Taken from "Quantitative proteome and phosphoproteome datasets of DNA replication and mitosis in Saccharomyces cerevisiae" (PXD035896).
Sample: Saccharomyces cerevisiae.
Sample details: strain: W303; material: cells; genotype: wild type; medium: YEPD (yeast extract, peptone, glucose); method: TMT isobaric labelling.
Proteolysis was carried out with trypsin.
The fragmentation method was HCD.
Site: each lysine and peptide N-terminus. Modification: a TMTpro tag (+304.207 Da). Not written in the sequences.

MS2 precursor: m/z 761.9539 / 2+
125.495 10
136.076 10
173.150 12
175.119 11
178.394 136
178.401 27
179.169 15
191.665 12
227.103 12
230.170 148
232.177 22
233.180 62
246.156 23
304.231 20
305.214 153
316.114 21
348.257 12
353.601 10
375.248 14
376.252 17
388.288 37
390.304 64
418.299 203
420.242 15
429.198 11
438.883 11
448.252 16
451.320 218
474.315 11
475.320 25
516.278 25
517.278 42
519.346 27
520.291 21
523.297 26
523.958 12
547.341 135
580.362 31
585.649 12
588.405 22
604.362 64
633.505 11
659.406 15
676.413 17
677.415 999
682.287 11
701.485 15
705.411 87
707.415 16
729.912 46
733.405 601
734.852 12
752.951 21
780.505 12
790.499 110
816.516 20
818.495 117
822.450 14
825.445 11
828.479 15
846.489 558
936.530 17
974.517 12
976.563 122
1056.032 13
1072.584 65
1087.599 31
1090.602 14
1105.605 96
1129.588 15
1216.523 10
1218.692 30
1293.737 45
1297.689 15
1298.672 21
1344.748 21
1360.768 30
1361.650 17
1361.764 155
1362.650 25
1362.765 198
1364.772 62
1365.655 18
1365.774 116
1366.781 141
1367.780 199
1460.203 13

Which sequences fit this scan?
- LEGEIPEK: 99%

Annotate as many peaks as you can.
451.320 y1; 580.362 y2; 677.415 y3; 790.499 y4; 976.563 y6; 1105.605 y7; 418.299 b1; 547.341 b2; 604.362 b3; 733.405 b4; 846.489 b5; 1072.584 b7; 659.406 y3-H2O; 1087.599 y7-H2O; 828.479 b5-H2O; 390.304 a1; 519.346 a2; 705.411 a4; 818.495 a5; 752.951 p-H2O 2+; 227.103 PE internal; 316.114 EGE internal; 429.198 EGEI internal; 305.214 cleaved tag

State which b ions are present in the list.
b1, b2, b3, b4, b5 and b7.

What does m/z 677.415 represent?
The peak at m/z 677.415 comes from y3, that is, the last 3 residues (PEK), charge 1+.